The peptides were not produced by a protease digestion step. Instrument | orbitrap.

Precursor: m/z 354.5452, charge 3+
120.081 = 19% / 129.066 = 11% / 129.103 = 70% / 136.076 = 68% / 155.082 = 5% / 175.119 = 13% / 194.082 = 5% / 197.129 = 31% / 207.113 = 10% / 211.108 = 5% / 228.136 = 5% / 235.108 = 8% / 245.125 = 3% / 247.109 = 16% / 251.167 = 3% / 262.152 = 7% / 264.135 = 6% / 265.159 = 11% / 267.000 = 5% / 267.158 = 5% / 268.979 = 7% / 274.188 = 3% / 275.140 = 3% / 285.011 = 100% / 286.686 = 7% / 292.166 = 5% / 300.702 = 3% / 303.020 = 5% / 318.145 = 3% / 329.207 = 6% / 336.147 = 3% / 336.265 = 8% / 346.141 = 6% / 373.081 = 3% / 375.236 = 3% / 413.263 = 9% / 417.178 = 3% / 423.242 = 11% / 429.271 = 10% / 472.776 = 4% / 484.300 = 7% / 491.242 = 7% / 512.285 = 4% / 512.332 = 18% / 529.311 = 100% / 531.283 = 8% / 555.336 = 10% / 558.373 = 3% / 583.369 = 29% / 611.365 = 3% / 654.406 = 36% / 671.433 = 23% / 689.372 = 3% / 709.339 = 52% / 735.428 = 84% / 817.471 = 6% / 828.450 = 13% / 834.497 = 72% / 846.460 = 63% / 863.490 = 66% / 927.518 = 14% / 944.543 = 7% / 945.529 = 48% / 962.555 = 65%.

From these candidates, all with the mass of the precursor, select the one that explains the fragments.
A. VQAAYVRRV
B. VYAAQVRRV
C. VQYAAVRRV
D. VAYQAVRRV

Option C: VQYAAVRRV.

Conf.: near certain, 99%
What each peak is: immonium Y = 136.076 | b2-NH3 = 211.108 | b2 = 228.136 | y2 = 274.188 | y5(2+) = 300.702 | y3-NH3 = 413.263 | b8(2+) = 472.776 | y4-NH3 = 512.332 | y5-NH3 = 583.369 | y6-NH3 = 654.406 | y6 = 671.433 | y7-NH3 = 817.471 | y7 = 834.497 | b8-NH3 = 927.518 | b8 = 944.543 | y8-NH3 = 945.529 | y8 = 962.555